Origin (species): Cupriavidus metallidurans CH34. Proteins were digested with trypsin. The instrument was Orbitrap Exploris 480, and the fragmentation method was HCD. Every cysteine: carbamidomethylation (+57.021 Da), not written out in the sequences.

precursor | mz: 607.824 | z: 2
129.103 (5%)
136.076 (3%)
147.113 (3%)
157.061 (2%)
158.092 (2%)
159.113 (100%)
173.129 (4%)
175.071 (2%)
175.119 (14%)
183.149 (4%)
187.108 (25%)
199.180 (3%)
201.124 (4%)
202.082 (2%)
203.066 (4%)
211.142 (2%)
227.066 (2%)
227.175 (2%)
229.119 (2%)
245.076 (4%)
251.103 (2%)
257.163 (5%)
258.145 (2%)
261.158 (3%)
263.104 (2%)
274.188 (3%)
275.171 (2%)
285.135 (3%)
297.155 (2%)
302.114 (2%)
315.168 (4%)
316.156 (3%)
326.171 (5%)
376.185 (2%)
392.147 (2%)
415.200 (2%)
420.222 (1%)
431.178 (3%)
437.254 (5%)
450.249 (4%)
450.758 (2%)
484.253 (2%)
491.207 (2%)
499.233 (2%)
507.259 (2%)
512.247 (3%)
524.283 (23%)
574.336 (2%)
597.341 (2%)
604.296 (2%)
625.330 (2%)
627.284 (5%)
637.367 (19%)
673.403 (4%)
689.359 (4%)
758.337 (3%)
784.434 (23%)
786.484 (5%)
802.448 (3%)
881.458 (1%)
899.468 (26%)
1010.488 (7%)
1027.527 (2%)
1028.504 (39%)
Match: SDIPLDWLQK
Reliability: 90%
Mods: none
Explained intensity: 14%
Cleavages seen: 7 of 9
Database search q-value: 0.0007
Species: Cupriavidus metallidurans
Residues the ladder does not order: S1-D2, W7-L8
Peak identities:
147.113 → y1
275.171 → y2
574.336 → y4
689.359 → y5
802.448 → y6
450.249 → y7++
203.066 → b2
316.156 → b3
129.103 → y1-H2O
257.163 → y2-H2O
258.145 → y2-NH3
784.434 → y6-H2O
175.071 → a2